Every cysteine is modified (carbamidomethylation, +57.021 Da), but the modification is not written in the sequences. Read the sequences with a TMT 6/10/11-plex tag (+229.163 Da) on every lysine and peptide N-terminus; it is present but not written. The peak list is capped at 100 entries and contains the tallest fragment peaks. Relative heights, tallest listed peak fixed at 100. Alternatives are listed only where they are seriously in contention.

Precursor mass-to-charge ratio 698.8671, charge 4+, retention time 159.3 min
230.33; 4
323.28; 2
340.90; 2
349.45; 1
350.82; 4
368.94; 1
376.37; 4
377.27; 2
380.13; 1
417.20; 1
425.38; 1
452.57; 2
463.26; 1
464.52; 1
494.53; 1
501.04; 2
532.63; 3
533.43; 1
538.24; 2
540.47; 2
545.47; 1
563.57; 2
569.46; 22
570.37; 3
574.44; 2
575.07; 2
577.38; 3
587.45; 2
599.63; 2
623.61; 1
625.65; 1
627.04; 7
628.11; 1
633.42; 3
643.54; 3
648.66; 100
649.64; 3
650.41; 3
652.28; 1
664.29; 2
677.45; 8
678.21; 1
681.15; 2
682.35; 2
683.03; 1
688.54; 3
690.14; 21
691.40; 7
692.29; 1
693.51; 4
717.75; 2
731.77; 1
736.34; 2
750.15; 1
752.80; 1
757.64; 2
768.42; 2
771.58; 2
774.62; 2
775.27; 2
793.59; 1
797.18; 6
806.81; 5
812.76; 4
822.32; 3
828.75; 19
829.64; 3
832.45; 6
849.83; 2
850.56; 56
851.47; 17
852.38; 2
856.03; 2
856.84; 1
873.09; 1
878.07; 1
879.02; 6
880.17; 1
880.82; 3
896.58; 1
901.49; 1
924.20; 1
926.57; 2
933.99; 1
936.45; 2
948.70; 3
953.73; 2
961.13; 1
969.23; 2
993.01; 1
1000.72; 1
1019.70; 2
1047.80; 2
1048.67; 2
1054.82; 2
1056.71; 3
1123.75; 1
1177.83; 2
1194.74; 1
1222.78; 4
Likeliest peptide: FSIASDYRLEEDVLPEMGIK + a sodium ion in place of a proton (+21.982 Da) (site open)
Match probability: 0.90
Protein match: Serine (or cysteine) peptidase inhibitor, clade A, member 3K (Serpina3k, A0A0R4J0I1) | Protein's organism: Mus musculus | Measured neutral mass: 2791.439 Da
Annotated peaks: 648.66 = y14^3 or b4; 850.56 = b6; 569.46 = y8^2; 828.75 = b12^2 or y5; 851.47 = b6 isotope; 677.45 = y4; 691.40 = y10^2; 627.04 = y9^2; 832.45 = b6-H2O; 376.37 = y1; 812.76 = y12^2; 577.38 = b3

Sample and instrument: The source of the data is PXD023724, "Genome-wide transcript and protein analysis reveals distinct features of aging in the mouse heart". The sample is from Mus musculus. Sample conditions: strain: Diversity Outbred; material: heart; mixed in run: 10 mice of ages 6, 12 and 18 months, both sexes. Digestion enzyme: trypsin. Fragment spectra were generated by CID and measured on Orbitrap Fusion. Fragment m/z values are accurate only to about 0.5.